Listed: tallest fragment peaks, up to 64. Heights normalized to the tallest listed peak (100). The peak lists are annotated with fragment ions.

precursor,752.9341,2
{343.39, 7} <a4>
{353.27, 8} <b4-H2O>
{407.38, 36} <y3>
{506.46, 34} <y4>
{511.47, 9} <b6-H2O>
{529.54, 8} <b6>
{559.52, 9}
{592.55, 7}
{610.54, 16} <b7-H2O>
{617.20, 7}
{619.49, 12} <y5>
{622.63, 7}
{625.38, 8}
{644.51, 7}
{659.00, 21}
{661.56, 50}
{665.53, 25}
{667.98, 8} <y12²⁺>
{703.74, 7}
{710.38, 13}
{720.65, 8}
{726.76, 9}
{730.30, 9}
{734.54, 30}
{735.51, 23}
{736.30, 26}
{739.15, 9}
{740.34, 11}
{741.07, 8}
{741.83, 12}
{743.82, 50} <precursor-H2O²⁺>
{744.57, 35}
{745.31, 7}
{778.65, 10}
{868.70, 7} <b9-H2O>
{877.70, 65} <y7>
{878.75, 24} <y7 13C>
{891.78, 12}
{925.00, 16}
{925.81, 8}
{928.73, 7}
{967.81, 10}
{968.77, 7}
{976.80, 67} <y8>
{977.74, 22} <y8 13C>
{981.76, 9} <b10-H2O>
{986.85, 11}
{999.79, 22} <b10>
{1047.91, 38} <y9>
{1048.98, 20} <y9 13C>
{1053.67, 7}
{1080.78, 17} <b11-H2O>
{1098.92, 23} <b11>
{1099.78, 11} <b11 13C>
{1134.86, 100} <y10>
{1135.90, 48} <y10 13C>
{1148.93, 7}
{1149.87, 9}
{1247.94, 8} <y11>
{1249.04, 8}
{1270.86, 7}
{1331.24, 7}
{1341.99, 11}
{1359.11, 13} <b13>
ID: IGSISAVEELVFLK - 99%
Modified residues: none | Molecular formula: C70H117N15O21 | Theoretical neutral mass: 1503.8548 Da | Intensity explained: 58% | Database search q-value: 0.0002 | Neutral mass: 1503.854 Da | Residues the ladder does not order: I1-G2, F12-L13

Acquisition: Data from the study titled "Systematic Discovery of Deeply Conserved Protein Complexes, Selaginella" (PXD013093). Source organism: Selaginella moellendorffii. Experimental condition: run type: fraction series; material: green tissue; extract: native protein extract, size exclusion chromatography; fraction: SEC fraction 06. Peptides were produced with trypsin as the protease. Data acquired on Orbitrap Fusion Lumos. Fragment masses are of low resolution, good to about 0.5 m/z.